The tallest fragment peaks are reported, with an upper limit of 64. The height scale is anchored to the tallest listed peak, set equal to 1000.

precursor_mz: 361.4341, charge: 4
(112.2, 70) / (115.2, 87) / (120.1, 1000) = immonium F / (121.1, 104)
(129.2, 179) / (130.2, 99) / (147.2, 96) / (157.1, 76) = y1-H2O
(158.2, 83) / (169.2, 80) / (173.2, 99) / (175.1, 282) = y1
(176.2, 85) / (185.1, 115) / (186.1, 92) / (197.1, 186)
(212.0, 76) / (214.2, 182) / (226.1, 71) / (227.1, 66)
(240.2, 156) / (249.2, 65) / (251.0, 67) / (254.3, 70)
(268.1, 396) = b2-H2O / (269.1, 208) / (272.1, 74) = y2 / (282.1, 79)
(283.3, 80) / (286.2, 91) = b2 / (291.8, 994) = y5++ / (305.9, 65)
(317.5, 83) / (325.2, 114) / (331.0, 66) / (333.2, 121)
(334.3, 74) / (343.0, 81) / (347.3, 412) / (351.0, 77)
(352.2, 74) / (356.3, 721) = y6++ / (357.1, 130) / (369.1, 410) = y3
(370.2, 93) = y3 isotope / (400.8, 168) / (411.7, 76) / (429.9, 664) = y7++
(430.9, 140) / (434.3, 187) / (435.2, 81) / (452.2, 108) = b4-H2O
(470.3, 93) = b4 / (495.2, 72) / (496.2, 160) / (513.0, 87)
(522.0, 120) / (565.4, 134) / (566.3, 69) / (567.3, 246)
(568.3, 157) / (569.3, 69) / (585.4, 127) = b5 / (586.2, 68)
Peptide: ERPSDFEGRPPR [very high]
PTMs: none | Theoretical neutral mass: 1441.7062 Da | Error: +0.7 ppm | Matched intensity: 48% | Backbone bonds with an ion: 8 of 11 | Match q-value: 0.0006 | Source protein: Pseudouridine synthase (KEC54_21785, A0AAX3WC06) | Protein positions: 500-511 | Taxon: Methylorubrum extorquens

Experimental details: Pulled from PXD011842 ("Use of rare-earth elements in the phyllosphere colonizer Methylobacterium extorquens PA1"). The sample is from Methylorubrum extorquens PA1. Sample conditions: strain: PA1; material: bacterial cells. The digest was prepared with trypsin. Spectra from Orbitrap Fusion, fragmentation method HCD. Fragments were measured at unit resolution, so match them within 0.5 m/z.